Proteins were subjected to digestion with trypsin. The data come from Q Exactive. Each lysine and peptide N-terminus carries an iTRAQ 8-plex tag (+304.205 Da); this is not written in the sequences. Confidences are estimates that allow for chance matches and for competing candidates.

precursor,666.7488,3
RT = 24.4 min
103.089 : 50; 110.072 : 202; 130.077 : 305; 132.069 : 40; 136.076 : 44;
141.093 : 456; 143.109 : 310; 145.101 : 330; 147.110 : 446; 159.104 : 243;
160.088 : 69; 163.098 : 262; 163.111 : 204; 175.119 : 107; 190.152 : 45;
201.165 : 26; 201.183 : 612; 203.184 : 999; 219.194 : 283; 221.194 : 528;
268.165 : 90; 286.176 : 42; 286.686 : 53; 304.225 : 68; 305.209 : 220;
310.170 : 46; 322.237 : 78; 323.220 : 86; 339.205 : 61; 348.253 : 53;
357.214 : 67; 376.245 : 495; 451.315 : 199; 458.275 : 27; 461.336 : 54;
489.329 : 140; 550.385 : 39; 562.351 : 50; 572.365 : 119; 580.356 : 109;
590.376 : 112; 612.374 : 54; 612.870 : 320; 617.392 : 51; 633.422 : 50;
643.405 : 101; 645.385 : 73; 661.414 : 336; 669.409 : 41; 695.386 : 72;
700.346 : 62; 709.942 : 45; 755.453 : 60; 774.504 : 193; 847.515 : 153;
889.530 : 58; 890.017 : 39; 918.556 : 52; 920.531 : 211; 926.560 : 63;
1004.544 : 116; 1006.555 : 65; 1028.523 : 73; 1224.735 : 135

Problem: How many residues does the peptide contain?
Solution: The peptide is 10 residues long.

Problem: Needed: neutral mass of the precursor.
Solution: Using (m/z − 1.00728) × 3, the mass is 1997.225 Da.

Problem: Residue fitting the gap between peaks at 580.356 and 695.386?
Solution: Observed 115.030, residue mass 115.027, matched to aspartate (D).

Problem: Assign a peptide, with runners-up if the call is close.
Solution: ALTAIPKDEK - 99%

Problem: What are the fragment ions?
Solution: y1 = 451.315, y2 = 580.356, y3 = 695.386, y5 = 1224.735, y5(2+) = 612.870, y6(2+) = 669.409, y8(2+) = 755.453, b1 = 376.245, b2 = 489.329, b3 = 590.376, b4 = 661.414, b5 = 774.504, b8(2+) = 709.942, y2-H2O = 562.351, b3-H2O = 572.365, b4-H2O = 643.405, a1 = 348.253, a2 = 461.336, a4 = 633.422, int LTA-H2O = 268.165, int LTA = 286.176, int PKD = 645.385, intact tag = 305.209

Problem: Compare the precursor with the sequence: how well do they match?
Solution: The calculated m/z comes out at 666.7502, for an error of -2.2 ppm.